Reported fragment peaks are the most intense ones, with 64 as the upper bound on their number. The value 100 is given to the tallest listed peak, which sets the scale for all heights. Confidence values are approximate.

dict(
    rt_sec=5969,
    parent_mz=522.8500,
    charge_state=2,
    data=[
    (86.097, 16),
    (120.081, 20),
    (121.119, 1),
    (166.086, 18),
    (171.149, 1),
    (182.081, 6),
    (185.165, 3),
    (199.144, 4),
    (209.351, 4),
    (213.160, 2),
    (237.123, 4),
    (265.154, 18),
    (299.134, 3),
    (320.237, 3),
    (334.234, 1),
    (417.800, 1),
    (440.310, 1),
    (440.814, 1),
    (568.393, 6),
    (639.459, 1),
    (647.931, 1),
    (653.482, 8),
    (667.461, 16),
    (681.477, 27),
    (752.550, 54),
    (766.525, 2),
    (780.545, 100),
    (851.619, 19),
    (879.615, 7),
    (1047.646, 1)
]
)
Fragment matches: 166.086 (y1) | 265.154 (y2) | 568.393 (b5) | 681.477 (b6) | 780.545 (b7) | 879.615 (b8) | 440.310 (b8(2+)) | 653.482 (a6) | 752.550 (a7) | 851.619 (a8) | 171.149 (int VV-CO) | 185.165 (int LV-CO) | 199.144 (int VV) | 213.160 (int LV) | 86.097 (immonium L/I) | 120.081 (immonium F)
What it could be: {"KRLGILVVF": "99%"}
Mods: none | Molecular formula: C51H89N13O10 | Calculated monoisotopic mass: 1043.6855 Da | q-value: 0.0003 | From protein: Protein TEX261 (TEX261, Q6UWH6) | Species: Homo sapiens | Neutral mass: 1043.685 Da | Order taken from the database: K1-I5

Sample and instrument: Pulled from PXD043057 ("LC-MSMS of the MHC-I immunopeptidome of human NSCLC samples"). Species: Homo sapiens. Conditions of this sample: material: lung tumor tissue; clinical group: non-small cell lung carcinoma; extract: MHC class I immunoprecipitation (W6/32), eluted peptides. These are peptides measured without any protease digest. Note that the instrument was orbitrap.